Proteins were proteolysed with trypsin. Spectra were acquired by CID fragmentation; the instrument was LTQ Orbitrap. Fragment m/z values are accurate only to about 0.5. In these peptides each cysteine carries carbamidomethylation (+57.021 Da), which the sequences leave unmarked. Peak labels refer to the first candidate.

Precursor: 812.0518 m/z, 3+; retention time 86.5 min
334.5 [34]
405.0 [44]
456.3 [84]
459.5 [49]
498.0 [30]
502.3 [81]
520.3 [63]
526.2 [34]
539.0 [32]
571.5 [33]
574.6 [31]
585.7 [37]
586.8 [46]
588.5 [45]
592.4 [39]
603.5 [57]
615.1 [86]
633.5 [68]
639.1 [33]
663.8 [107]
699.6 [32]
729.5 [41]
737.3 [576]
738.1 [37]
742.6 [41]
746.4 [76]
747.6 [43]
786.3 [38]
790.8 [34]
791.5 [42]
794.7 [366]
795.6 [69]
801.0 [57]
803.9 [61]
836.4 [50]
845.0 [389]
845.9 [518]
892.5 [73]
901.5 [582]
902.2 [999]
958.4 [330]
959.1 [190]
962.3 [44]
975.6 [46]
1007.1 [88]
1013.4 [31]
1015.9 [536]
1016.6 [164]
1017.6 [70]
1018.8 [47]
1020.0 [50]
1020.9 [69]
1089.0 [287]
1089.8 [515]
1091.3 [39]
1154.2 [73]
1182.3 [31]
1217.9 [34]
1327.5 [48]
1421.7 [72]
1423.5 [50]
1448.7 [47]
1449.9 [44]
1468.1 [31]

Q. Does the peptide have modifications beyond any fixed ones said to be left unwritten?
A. No modifications to list.

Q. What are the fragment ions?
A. y4 592.4; y10(2+) 663.8; y11(2+) 737.3; y12(2+) 794.7; y13(2+) 845.0; y14(2+) 901.5; y15(2+) 958.4; y16(2+) 1015.9; y17(2+) 1089.0; y19(2+) 1182.3; b5 520.3; b7 746.4; b5-H2O 502.3; y9(2+) or b6-H2O 615.1

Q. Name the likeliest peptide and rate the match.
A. AGEFDILTDFPTDQYEWMKK
How sure: very high, 99%